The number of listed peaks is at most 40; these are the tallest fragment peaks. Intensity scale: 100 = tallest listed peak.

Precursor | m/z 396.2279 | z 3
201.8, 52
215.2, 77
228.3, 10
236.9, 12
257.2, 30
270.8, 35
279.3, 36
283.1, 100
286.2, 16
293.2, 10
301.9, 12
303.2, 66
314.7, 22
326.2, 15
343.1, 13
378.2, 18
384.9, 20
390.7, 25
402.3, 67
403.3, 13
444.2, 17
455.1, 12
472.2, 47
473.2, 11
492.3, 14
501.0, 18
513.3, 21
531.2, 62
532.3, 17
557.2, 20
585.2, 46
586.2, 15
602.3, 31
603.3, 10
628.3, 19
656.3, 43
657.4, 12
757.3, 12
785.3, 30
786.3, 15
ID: WRELAEVKR (0.99)
Mods: none | Formula: C53H87N17O14 | Precursor mass error: +0.0 ppm | Intensity explained: 59% | Bond coverage: 7 of 8 | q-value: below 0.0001 | Source protein: Methylthioribulose-1-phosphate dehydratase (mtnB, O31668) | Protein positions: 8-16 | Organism: Bacillus subtilis | Neutral mass: 1185.662 Da | Residues whose order the peaks leave open: K8-R9
Interpreted peaks: y3 at 402.3; y2 at 303.2; y4 at 531.2; y3^2 or y5^3 at 201.8; b3 at 472.2; b4 at 585.2; b5 at 656.3; y5 at 602.3; b6 at 785.3; y4-18^2 at 257.2; y4-18 at 513.3; y8^2 at 501.0; a3 at 444.2; y4 iso1 at 532.3; b4 iso1 at 586.2; b6 iso1 at 786.3; b2 at 343.1; y3 iso1 at 403.3; y5^2 at 301.9; b3-17 at 455.1; b5 iso1 at 657.4; b3 iso1 at 473.2; y5 iso1 at 603.3

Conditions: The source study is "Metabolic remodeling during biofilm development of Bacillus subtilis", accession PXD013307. Sample: Bacillus subtilis subsp. subtilis NCIB 3610 = ATCC 6051 = DSM 10. Experimental condition: strain: NCIB 3610; material: pellicle biofilm cells; time: 28 h. Digested with trypsin. Fragmented by HCD. Fragments were measured at unit resolution, so match them within 0.5 m/z.